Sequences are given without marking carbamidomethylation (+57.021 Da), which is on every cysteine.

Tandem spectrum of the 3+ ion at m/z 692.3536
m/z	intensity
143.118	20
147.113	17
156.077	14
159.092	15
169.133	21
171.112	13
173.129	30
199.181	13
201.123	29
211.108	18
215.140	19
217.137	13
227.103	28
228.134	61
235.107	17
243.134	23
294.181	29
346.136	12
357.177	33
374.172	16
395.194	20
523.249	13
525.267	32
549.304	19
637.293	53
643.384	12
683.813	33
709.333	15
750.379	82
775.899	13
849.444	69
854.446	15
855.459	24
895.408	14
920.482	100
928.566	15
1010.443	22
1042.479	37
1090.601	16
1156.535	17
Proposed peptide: VQEPAPEFSGIAVINNDFK
Reliability: 0.99
Modified residues: none
Elemental formula: C94H143N23O30
Mass error: +0.9 ppm
Cleavages seen: 12 of 18
Protein match: thioredoxin-dependent peroxiredoxin (PSYICH_LOCUS310, A0A9P0CIT6)
Protein positions: 40-58
Species: Psylliodes chrysocephalus
Order not fixed by the main ion series: V1-Q2, P4-A5, P6-S9, N16-D17
Annotated peaks:
143.118	20	GI-CO internal
147.113	17	y1+
156.077	14	none
159.092	15	none
169.133	21	none
171.112	13	GI internal
173.129	30	none
199.181	13	none
201.123	29	none
211.108	18	b2-NH3+
215.140	19	none
217.137	13	none
227.103	28	EP internal
228.134	61	b2+
235.107	17	FS internal
243.134	23	none
294.181	29	y2+
346.136	12	none
357.177	33	b3+
374.172	16	PEF internal
395.194	20	EPAP internal
523.249	13	y4+
525.267	32	b5+
549.304	19	none
637.293	53	y5+
643.384	12	none
683.813	33	none
709.333	15	none
750.379	82	y6+
775.899	13	y14++
849.444	69	y7+
854.446	15	none
855.459	24	none
895.408	14	none
920.482	100	y8+
928.566	15	none
1010.443	22	none
1042.479	37	b10+
1090.601	16	y10+
1156.535	17	none

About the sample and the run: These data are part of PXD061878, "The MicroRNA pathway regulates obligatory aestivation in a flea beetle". The sample was sourced from Psylliodes chrysocephalus. Sample conditions: material: whole body, adult females (pool of 4). Digestion enzyme: trypsin. Spectra were acquired by HCD fragmentation; the instrument was Q Exactive.